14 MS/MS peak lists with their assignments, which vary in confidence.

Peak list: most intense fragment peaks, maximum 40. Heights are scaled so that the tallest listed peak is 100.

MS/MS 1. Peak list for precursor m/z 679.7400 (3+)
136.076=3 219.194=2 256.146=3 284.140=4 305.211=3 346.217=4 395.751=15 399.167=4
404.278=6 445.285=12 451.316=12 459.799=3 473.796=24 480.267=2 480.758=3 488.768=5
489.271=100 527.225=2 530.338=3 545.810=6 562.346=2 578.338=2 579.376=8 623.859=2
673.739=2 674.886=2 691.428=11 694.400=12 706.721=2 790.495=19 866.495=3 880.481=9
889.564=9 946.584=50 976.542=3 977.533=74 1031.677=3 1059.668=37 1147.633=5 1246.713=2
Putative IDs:
1. [iTRAQ8plex]-VSSLVVGLPWDQK[iTRAQ8plex] selected as M+1 [99%]
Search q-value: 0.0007 | Protein's organism: Phaeodactylum tricornutum | Order not fixed by the main ion series: none
Peaks accounted for: y1 at 451.32; y2 at 579.38; y3 at 694.40; y4 at 880.48; y5 at 977.53; y5++ at 489.27; y6++ at 545.81; y7 at 1147.63; y8 at 1246.71; y8++ at 623.86; b1 at 404.28; b3 at 578.34; b4 at 691.43; b5 at 790.50; b6 at 889.56; b7 at 946.58; b8 at 1059.67; y2-NH3 at 562.35; y5-H2O++ at 480.27; y5-NH3++ at 480.76; a8 at 1031.68; internal-PW-CO at 256.15; internal-PW at 284.14; internal-PWD at 399.17; internal-PWDQ at 527.23; intact tag at 305.21

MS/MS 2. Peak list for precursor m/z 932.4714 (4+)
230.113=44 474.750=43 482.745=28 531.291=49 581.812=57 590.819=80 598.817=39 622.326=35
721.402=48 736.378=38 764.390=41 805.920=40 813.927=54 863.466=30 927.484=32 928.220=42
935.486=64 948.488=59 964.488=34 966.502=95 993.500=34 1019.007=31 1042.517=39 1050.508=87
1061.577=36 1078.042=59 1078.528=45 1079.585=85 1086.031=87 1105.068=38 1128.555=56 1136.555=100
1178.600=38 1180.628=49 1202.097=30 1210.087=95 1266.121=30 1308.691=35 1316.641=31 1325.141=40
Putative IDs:
1. [iTRAQ8plex]-TTDVTGSITQFTADDGSVVEM[Dioxidation]VM[Oxidation]PGDRIK[iTRAQ8plex] [25%]
2. [iTRAQ8plex]-TTDVTGSITQFTADDGSVVEM[Dioxidation]VMP[Oxidation]GDRIK[iTRAQ8plex] [10%]
3. anything else [65%]
Peaks accounted for, taking the likeliest candidate: y10++ at 764.39; y11++ at 813.93; y12++ at 863.47; y14++ at 935.49; y16++ at 1050.51; y17++ at 1086.03; y18++ at 1136.56; y19++ at 1210.09; b3 at 622.33; b4 at 721.40; b7 at 966.50; b8 at 1079.59; b9 at 1180.63; b10 at 1308.69; b7-H2O at 948.49; b8-H2O at 1061.58; precursor-NH3++++ at 928.22; internal-TQ at 230.11

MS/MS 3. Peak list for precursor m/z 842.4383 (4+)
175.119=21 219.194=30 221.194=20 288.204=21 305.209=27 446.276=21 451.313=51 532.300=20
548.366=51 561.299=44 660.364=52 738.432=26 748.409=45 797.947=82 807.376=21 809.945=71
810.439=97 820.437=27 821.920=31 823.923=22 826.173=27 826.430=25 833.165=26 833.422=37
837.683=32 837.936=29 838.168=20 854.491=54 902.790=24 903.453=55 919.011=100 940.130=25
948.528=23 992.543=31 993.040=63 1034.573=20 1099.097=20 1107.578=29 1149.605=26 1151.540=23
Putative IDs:
1. [iTRAQ8plex]-SLQDK[iTRAQ8plex]AEDVIEFTETM[Oxidation]NEVDASLR selected as M+2 [99%]
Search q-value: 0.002 | Protein's organism: Phaeodactylum tricornutum | Order not fixed by the main ion series: S1-D4, K5-V9, T13-E14, T15-M16, N17-E18, A21-S22
Peaks accounted for: y1 at 175.12; y2 at 288.20; y4 at 446.28; y5 at 561.30; y6 at 660.36; y8 at 903.45; y10 at 1151.54; b4 at 748.41; b9++ at 797.95; b10++ at 854.49; b11++ at 919.01; b12++ at 992.54; b14++ at 1107.58; b13-NH3++ at 1034.57; b14-NH3++ at 1099.10; b15-NH3++ at 1149.61; precursor-NH3++++ at 837.68; precursor-NH3++++ isotope at 837.94; b12++ isotope at 993.04

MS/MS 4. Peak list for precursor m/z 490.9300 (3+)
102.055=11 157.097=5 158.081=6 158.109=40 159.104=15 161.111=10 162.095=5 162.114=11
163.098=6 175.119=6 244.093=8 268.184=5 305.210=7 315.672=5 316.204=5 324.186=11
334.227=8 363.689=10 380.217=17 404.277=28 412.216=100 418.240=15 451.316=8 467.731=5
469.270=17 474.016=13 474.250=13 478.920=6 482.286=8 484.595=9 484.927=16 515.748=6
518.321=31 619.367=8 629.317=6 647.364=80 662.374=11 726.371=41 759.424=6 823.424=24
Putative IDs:
1. [iTRAQ8plex]-VGGEC[Carbamidomethyl]PDK[iTRAQ8plex] selected as M+1 [50%]
2. [iTRAQ8plex]-VGGEPC[Carbamidomethyl]DK[iTRAQ8plex] selected as M+1 [30%]
3. anything else [20%]
Peaks accounted for, taking the likeliest candidate: y1 at 451.32; y4 at 823.42; y4++ at 412.22; b1 at 404.28; b3 at 518.32; b4 at 647.36; y5-H2O++ at 467.73; a4 at 619.37; precursor-H2O+++ at 484.60; precursor-NH3+++ at 484.93; internal-GGE at 244.09; immonium E at 102.06; intact tag at 305.21

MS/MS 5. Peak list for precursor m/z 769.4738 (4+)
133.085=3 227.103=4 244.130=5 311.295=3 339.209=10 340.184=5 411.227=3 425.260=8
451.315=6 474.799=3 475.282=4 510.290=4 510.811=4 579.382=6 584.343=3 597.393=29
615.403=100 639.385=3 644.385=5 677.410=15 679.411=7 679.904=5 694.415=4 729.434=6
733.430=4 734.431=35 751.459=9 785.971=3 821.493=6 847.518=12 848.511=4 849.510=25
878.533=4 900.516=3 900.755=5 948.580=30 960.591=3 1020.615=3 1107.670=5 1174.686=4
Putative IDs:
1. [iTRAQ8plex]-GLFGLGVPELAVIAIAAAFLLGPQ[Deamidated]K[iTRAQ8plex] [80%]
2. anything else [20%]
Peaks accounted for: y1 at 451.32; y3 at 677.41; y3++ at 339.21; y4 at 734.43; y5 at 847.52; y6 at 960.59; y7 at 1107.67; b4 at 679.41; b6 at 849.51; b7 at 948.58; b9 at 1174.69; internal-PEL at 340.18; internal-PELAV at 510.29

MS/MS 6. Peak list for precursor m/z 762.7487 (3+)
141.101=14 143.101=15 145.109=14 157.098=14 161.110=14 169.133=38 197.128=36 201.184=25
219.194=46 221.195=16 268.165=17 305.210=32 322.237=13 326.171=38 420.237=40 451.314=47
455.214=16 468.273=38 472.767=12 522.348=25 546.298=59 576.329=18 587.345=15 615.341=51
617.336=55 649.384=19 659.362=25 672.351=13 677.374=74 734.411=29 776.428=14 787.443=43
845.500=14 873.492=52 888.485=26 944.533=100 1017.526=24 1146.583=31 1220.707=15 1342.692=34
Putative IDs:
1. [iTRAQ8plex]-DVGTPVAPVEETGLAGSGGRL [99%]
Error: +3.2 ppm | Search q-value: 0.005 | Protein's organism: Phaeodactylum tricornutum | Order not fixed by the main ion series: V2-G3, P5-V6, P8-V9, G13-L14, G16-L21
Peaks accounted for: y6 at 546.30; y7 at 617.34; y9 at 787.44; y10 at 888.49; y11 at 1017.53; y12 at 1146.58; y14 at 1342.69; b1 at 420.24; b3 at 576.33; b4 at 677.37; b6 at 873.49; b7 at 944.53; b4-H2O at 659.36; a4 at 649.38; a6 at 845.50; internal-VG at 157.10; internal-PV-CO at 169.13; internal-PV at 197.13; internal-PVA at 268.17; internal-PVE at 326.17; internal-PVEE at 455.21; intact tag at 305.21

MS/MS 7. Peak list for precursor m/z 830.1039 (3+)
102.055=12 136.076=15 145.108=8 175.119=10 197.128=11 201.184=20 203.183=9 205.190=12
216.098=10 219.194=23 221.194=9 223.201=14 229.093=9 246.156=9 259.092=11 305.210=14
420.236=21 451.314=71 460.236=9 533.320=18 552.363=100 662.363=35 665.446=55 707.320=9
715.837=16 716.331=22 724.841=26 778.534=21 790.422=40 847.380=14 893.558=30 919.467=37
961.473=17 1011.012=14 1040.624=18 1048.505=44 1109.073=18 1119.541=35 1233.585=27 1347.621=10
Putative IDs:
1. [iTRAQ8plex]-DLEQQ[Deamidated]EANNTFDLLTK[iTRAQ8plex] [98%]
Error: -2.2 ppm | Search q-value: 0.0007 | Protein's organism: Phaeodactylum tricornutum | Order not fixed by the main ion series: none
Peaks accounted for: y1 at 451.31; y2 at 552.36; y3 at 665.45; y4 at 778.53; y5 at 893.56; y6 at 1040.62; b1 at 420.24; b2 at 533.32; b3 at 662.36; b4 at 790.42; b5 at 919.47; b6 at 1048.51; b7 at 1119.54; b8 at 1233.59; b9 at 1347.62; internal-NT at 216.10; internal-NN at 229.09; internal-Q[Deamidated]E at 259.09; immonium E at 102.06; intact tag at 305.21

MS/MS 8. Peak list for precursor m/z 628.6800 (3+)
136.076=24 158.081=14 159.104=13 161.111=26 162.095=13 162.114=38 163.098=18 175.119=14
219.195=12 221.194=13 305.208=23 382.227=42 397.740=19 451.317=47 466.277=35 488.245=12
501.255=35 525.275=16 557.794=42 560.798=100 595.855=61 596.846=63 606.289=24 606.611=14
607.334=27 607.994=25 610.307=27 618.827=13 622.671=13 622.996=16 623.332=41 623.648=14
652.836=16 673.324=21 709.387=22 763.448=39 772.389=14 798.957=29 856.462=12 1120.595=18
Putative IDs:
1. [iTRAQ8plex]-SRDSEVAAPSLPPPR selected as M+1 [45%]
2. anything else [55%]
Peaks accounted for: y1 at 175.12; y4 at 466.28; y7 at 763.45; y7++ at 382.23; b7++ at 525.28; b8 at 1120.60; b8++ at 560.80; b10++ at 652.84; b11++ at 709.39; precursor-NH3+++ at 622.67

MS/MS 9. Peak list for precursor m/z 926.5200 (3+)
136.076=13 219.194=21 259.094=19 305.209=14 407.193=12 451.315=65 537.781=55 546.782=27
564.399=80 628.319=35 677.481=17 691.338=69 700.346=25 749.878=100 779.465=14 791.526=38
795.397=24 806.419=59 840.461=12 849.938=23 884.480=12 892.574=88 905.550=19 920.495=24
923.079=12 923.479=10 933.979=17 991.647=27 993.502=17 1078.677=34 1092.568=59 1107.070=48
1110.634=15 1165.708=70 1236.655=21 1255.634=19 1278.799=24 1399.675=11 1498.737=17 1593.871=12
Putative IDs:
1. [iTRAQ8plex]-M[Oxidation]QTNPTVYSGVISSVTNILK[iTRAQ8plex] selected as M+1 [99%]
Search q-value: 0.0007 | Protein's organism: Phaeodactylum tricornutum | Order not fixed by the main ion series: M1-N4, P5-T6, S9-G10
Peaks accounted for: y1 at 451.32; y2 at 564.40; y3 at 677.48; y4 at 791.53; y5 at 892.57; y6 at 991.65; y7 at 1078.68; y8 at 1165.71; y9 at 1278.80; b4 at 795.40; b6 at 993.50; b7 at 1092.57; b8 at 1255.63; b10 at 1399.68; b11 at 1498.74; precursor-NH3+++ at 920.50; internal-VYSG at 407.19; immonium Y at 136.08

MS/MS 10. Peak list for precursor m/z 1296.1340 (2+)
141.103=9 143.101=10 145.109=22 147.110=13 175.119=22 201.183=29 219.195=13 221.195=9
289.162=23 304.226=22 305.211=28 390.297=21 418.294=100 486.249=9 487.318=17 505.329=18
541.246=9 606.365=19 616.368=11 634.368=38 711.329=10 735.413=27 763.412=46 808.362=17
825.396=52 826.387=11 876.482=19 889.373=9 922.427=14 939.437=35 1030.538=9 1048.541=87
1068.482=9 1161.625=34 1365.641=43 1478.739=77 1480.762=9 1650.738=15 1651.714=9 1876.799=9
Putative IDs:
1. [iTRAQ8plex]-LSEELGDLPSLENPNQNM[Oxidation]NR selected as M+1 [55%]
2. [iTRAQ8plex]-LSEELGDLPSLENPN[Deamidated]QNM[Oxidation]NR [5%]
3. [iTRAQ8plex]-LSEELGDLPSLENPNQN[Deamidated]M[Oxidation]NR [5%]
4. [iTRAQ8plex]-LSEELGDLP[Oxidation]SLENPNQNMNR selected as M+1 [5%]
5. anything else [30%]
Peaks accounted for, taking the likeliest candidate: y1 at 175.12; y2 at 289.16; b1 at 418.29; b2 at 505.33; b3 at 634.37; b4 at 763.41; b5 at 876.48; b7 at 1048.54; b8 at 1161.63; y7-CH4SO at 825.40; y8-CH4SO at 939.44; y9-CH4SO at 1068.48; y12-CH4SO at 1365.64; b2-H2O at 487.32; b7-H2O at 1030.54; a1 at 390.30; a3 at 606.37; a4 at 735.41; intact tag at 305.21

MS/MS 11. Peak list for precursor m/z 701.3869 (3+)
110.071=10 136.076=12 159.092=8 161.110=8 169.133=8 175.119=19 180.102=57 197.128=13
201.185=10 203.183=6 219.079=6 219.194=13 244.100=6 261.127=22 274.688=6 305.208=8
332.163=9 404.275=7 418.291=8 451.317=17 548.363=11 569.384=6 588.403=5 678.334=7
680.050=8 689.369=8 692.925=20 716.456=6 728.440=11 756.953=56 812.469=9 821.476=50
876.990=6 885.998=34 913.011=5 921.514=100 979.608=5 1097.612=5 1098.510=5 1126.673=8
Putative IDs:
1. LM[Oxidation]AEEGAGALFTGIRPALIR [90%]
Error: +1.7 ppm | Protein's organism: Phaeodactylum tricornutum | Order not fixed by the main ion series: L1-M2, G8-I19
Peaks accounted for: y1 at 175.12; y13++ at 692.93; y14++ at 728.44; y15++ at 756.95; y16++ at 821.48; y17++ at 886.00; y18++ at 921.51; b2 at 261.13; b3 at 332.16; y9-NH3 at 979.61; y10-NH3 at 1126.67; y16-H2O++ at 812.47; y17-H2O++ at 876.99; y18-NH3++ at 913.01; b2-CH4SO at 197.13; precursor-CH4SO+++ at 680.05; internal-M[Oxidation]A at 219.08

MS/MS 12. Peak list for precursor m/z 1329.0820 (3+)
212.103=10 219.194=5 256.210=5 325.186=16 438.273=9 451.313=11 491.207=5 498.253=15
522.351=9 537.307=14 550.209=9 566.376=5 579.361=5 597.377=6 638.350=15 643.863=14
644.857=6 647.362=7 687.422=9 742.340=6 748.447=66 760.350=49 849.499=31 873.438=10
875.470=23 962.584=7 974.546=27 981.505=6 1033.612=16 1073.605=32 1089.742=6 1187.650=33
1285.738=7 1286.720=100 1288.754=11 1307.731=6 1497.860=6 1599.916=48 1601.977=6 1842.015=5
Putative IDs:
1. [iTRAQ8plex]-INDVEVVNVPLTADFDLIIPNILEAITPEAK[iTRAQ8plex] selected as M+1 [90%]
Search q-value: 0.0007 | Protein's organism: Phaeodactylum tricornutum | Order not fixed by the main ion series: I1-D3, V4-E5, P10-I19, P20-E24, P28-E29
Peaks accounted for: y1 at 451.31; y2 at 522.35; y4 at 748.45; y5 at 849.50; y6 at 962.58; y7 at 1033.61; y12 at 1599.92; b3 at 647.36; b5 at 875.47; b6 at 974.55; b7 at 1073.61; b8 at 1187.65; b9 at 1286.72; internal-PN at 212.10; internal-IPN at 325.19; internal-DFDL at 491.21; internal-PLTAD at 498.25; internal-PNILEA at 638.35

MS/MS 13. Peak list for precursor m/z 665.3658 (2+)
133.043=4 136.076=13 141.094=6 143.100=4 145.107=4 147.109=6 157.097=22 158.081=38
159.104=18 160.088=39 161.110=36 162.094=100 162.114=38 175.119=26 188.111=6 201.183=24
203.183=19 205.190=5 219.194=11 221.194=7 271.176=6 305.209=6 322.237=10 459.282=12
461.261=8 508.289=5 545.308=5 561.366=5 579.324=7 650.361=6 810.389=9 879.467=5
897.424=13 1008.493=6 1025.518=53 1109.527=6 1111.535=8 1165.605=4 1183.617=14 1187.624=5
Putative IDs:
1. K[iTRAQ8plex]SC[Carbamidomethyl]AAGYIR [60%]
2. [iTRAQ8plex]-KSC[Carbamidomethyl]AAGYIR [40%]
Protein's organism: Phaeodactylum tricornutum
Peaks accounted for, taking the likeliest candidate: y1 at 175.12; y4 at 508.29; y5 at 579.32; y6 at 650.36; y7 at 810.39; y8 at 897.42; b6 at 879.47; y2-NH3 at 271.18; immonium C(cam) at 133.04; immonium Y at 136.08

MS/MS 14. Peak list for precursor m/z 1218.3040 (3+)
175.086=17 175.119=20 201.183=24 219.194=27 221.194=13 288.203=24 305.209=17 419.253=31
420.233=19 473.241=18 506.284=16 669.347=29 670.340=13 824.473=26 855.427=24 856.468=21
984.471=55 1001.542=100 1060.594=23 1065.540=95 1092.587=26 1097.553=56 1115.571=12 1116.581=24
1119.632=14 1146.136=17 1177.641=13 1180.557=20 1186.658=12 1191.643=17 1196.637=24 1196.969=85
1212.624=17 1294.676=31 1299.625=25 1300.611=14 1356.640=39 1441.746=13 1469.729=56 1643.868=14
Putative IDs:
1. [iTRAQ8plex]-NSYWELW[Oxidation]GLPLFDVK[iTRAQ8plex]DPASVM[Oxidation]FELR [85%]
2. anything else [15%]
Error: +0.1 ppm | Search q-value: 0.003 | Protein's organism: Phaeodactylum tricornutum | Order not fixed by the main ion series: P10-D13, V14-K15, P17-E23
Peaks accounted for: y1 at 175.12; y2 at 288.20; y9 at 1065.54; y10 at 1180.56; y12++ at 856.47; y16++ at 1092.59; y18++ at 1177.64; b1 at 419.25; b2 at 506.28; b3 at 669.35; b4 at 855.43; b5 at 984.47; b6 at 1097.55; b7 at 1299.63; b8 at 1356.64; b9 at 1469.73; b16++ at 1294.68; y9-CH4SO at 1001.54; y12-CH4SO++ at 824.47; precursor-CH4SO+++ at 1196.97; precursor-NH3+++ at 1212.62; internal-PLFD at 473.24; intact tag at 305.21

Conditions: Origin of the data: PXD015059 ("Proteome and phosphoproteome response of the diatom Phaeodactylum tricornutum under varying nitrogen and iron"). Sample origin: Phaeodactylum tricornutum. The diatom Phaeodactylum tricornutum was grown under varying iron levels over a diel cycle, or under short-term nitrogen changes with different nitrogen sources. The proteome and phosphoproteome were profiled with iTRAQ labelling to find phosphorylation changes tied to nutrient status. Enzymatic digestion was performed using trypsin. Instrument | LTQ Orbitrap Velos.